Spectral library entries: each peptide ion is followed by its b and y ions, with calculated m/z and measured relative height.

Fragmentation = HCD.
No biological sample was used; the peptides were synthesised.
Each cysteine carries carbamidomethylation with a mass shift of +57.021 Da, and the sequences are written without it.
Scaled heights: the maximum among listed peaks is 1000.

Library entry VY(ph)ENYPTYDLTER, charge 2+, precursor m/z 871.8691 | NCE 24
175.119 | 20 = y1 / 343.105 | 200 = b2 / 405.209 | 20 = y3 /
472.148 | 100 = b3 / 518.293 | 20 = y4 / 586.191 | 160 = b4 /
633.320 | 60 = y5 / 749.254 | 380 = b5 / 796.384 | 20 = y6 /
897.431 | 60 = y7 / 994.484 | 1000 = y8 / 1157.547 | 140 = y9 /
1271.590 | 100 = y10 / 1400.633 | 100 = y11

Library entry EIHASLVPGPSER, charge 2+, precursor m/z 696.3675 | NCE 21
175.119 | 20 = y1 / 380.193 | 220 = b3 / 451.230 | 180 = b4 /
488.246 | 10 = y4 / 538.262 | 90 = b5 / 545.268 | 30 = y5 /
575.304 | 550 = y11++ / 631.846 | 100 = y12++ / 642.321 | 1000 = y6 /
651.346 | 170 = b6 / 741.389 | 240 = y7 / 750.414 | 570 = b7 /
847.467 | 10 = b8 / 854.473 | 90 = y8 / 941.505 | 210 = y9 /
1012.542 | 160 = y10 / 1149.601 | 10 = y11

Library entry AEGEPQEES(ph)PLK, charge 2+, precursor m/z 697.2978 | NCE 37
147.113 | 370 = y1 / 201.087 | 1000 = b2 / 258.108 | 910 = b3 /
260.197 | 70 = y2 / 357.250 | 300 = y3 / 387.151 | 90 = b4 /
484.204 | 100 = b5 / 504.226 | 130 = y8++ / 524.248 | 90 = y4 /
653.291 | 60 = y5 / 782.333 | 70 = y6 / 1007.445 | 350 = y8 /
1193.509 | 50 = y10

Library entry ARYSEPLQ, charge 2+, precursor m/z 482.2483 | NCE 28
147.076 | 860 = y1 / 228.146 | 10 = b2 / 260.160 | 60 = y2 /
304.145 | 30 = b5++ / 352.672 | 230 = b6++ / 357.213 | 140 = y3 /
391.209 | 20 = b3 / 409.214 | 20 = b7++ / 478.241 | 50 = b4 /
607.283 | 680 = b5 / 704.336 | 120 = b6 / 817.420 | 1000 = b7

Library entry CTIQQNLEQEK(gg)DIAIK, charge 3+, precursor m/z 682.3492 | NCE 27
147.113 | 650 = y1 / 260.197 | 350 = y2 / 262.086 | 900 = b2 /
331.234 | 480 = y3 / 375.170 | 330 = b3 / 444.318 | 330 = y4 /
465.766 | 70 = y7++ / 503.228 | 290 = b4 / 529.796 | 200 = y8++ /
559.345 | 300 = y5 / 594.317 | 170 = y9++ / 631.287 | 250 = b5 /
650.859 | 270 = y10++ / 707.880 | 300 = y11++ / 745.330 | 480 = b6 /
771.910 | 360 = y12++ / 801.365 | 70 = b12++ / 801.483 | 350 = y6 /
835.939 | 640 = y13++ / 858.414 | 230 = b7 / 892.481 | 1000 = y14++ /
930.525 | 510 = y7 / 943.005 | 180 = y15++ / 987.456 | 100 = b8 /
1058.584 | 720 = y8 / 1187.627 | 500 = y9 / 1300.711 | 120 = y10 /
1414.754 | 110 = y11 / 1542.812 | 50 = y12

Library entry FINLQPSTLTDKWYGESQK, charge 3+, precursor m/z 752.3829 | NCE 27
147.113 | 20 = y1 / 261.160 | 210 = b2 / 362.203 | 40 = y3 /
375.203 | 280 = b3 / 488.287 | 80 = b4 / 548.267 | 40 = y5 /
616.345 | 50 = b5 / 711.331 | 40 = y6 / 728.359 | 20 = y12++ /
771.875 | 20 = y13++ / 820.402 | 1000 = y14++ / 884.431 | 160 = y15++ /
897.410 | 40 = y7 / 940.973 | 150 = y16++ / 990.989 | 10 = b17++ /
997.995 | 590 = y17++ / 1025.505 | 30 = y8 / 1054.537 | 30 = y18++ /
1140.532 | 20 = y9 / 1241.580 | 30 = y10 / 1639.796 | 70 = y14

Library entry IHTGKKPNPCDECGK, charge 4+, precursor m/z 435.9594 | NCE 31
147.113 | 200 = y1 / 182.586 | 40 = y3++ / 204.134 | 450 = y2 /
251.150 | 1000 = b2 / 325.191 | 120 = b9+++ / 352.198 | 170 = b3 /
364.165 | 960 = y3 / 378.534 | 50 = b10+++ / 381.735 | 70 = b7++ /
409.219 | 30 = b4 / 416.877 | 90 = b11+++ / 433.163 | 610 = y7++ /
438.756 | 380 = b8++ / 487.283 | 140 = b9++ / 493.208 | 420 = y4 /
497.562 | 50 = y13+++ / 543.249 | 330 = y14+++ / 567.298 | 40 = b10++ /
602.758 | 40 = y10++ / 608.234 | 970 = y5 / 624.811 | 200 = b11++ /
665.409 | 30 = b6 / 689.333 | 60 = b12++ / 695.316 | 50 = y12++ /
745.840 | 50 = y13++ / 768.265 | 300 = y6 / 865.318 | 100 = y7 /
876.505 | 50 = b8 / 1076.414 | 40 = y9